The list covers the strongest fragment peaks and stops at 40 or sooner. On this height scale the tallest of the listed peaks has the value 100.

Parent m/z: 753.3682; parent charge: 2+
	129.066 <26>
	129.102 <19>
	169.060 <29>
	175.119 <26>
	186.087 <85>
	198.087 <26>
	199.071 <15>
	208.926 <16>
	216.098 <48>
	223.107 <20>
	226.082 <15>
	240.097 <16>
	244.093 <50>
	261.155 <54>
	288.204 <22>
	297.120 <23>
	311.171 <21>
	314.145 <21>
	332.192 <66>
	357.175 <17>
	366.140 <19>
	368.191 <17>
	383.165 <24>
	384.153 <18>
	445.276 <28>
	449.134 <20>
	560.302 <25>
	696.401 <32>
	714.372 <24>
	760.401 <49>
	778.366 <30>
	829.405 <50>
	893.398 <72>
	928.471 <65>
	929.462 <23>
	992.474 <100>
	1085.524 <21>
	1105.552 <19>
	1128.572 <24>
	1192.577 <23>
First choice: GQQSIVDAM[Oxidation]DIAGGK
P(correct): 0.99
Elemental formula: C61H104N18O24S
Calculated monoisotopic mass: 1504.7192 Da
Bond coverage: 10 of 14
Order not shown by the fragments: G1-Q2, A8-M9, G13-K15
What each peak is: y10 = 992.474; b2 = 186.087; y9 = 893.398; y4 = 332.192; y10-CH4SO = 928.471; y3 = 261.155; y9-CH4SO = 829.405; int(QS) = 216.098; y8 = 778.366; b2-NH3 = 169.060; y5 = 445.276; int(AG) = 129.066; int(QS-H2O) = 198.087; y6 = 560.302; b4-H2O = 383.165; y8-CH4SO = 714.372; y12 = 1192.577; b3-NH3 = 297.120; b3 = 314.145; int(DAM[Oxidation]D) = 449.134; y11 = 1105.552; y1-H2O = 129.102; b4-NH3 = 384.153; int(DIAG) = 357.175

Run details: Cleavage enzyme: trypsin. Spectra from Q Exactive, fragmentation method HCD.